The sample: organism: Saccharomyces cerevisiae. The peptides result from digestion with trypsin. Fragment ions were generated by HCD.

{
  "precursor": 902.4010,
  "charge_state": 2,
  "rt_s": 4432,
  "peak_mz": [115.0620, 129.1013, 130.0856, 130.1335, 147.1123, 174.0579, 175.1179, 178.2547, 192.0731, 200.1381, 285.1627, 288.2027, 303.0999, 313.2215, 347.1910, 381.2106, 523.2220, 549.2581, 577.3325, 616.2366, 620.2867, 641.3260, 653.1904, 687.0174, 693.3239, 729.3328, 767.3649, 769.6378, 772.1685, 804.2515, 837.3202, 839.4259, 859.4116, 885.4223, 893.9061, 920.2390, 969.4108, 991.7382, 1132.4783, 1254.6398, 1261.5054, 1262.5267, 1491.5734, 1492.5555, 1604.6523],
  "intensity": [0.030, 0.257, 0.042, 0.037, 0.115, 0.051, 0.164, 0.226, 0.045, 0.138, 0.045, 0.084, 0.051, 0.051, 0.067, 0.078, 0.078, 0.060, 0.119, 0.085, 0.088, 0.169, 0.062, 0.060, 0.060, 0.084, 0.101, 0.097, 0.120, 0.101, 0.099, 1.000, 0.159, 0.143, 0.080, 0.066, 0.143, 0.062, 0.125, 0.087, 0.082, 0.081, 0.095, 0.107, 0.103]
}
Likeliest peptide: AKLDDEYSDFASDAEK (almost certain)
Modified residues: none
Elemental formula: C77H114N18O32
Monoisotopic mass: 1802.7847 Da
Precursor mass error: +1.5 ppm
Share of listed intensity explained: 28%
Bond coverage: 10 of 15
Neutral mass: 1802.787 Da
Order taken from the database: A1-K2, S8-D9, S12-D13, A14-E15
Labelled peaks: y1-H2O = 129.1013 | y9 = 969.4108 | b2 = 200.1381 | y10 = 1132.4783 | y1 = 147.1123 | y14 = 1604.6523 | y7 = 767.3649 | y13 = 1491.5734 | y6 = 620.2867 | y11 = 1261.5054 | y3 = 347.1910 | y5 = 549.2581 | b3 = 313.2215 | y1-NH3 = 130.0856